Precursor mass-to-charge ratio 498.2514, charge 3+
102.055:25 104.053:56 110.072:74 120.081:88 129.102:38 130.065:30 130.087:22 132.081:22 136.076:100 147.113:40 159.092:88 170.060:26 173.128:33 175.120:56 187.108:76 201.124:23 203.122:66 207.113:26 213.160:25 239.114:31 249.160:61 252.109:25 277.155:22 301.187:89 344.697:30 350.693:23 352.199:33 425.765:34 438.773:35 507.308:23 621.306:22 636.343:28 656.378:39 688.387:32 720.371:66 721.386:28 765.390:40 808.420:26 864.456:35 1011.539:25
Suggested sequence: MVNHFVEEFK[Carbamidomethyl]R, leaning, 70%; alternatively something else, doubtful, 30%
Neutral mass: 1491.732 Da
Assigned peaks:
102.055 25 immonium E
104.053 56 immonium M
110.072 74 immonium H
120.081 88 immonium F
129.102 38 none
130.065 30 none
130.087 22 none
132.081 22 none
136.076 100 none
147.113 40 none
159.092 88 none
170.060 26 none
173.128 33 none
175.120 56 y1
187.108 76 none
201.124 23 none
203.122 66 a2
207.113 26 none
213.160 25 none
239.114 31 none
249.160 61 none
252.109 25 none
277.155 22 none
301.187 89 none
344.697 30 none
350.693 23 none
352.199 33 none
425.765 34 none
438.773 35 none
507.308 23 y3
621.306 22 none
636.343 28 y4
656.378 39 none
688.387 32 none
720.371 66 none
721.386 28 none
765.390 40 y5
808.420 26 none
864.456 35 y6
1011.539 25 y7

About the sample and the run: Experimental condition: organism: Gallus gallus; fraction: high-pH fraction 7. Proteins were cut into peptides with trypsin. The instrument was Q Exactive, and the fragmentation method was HCD.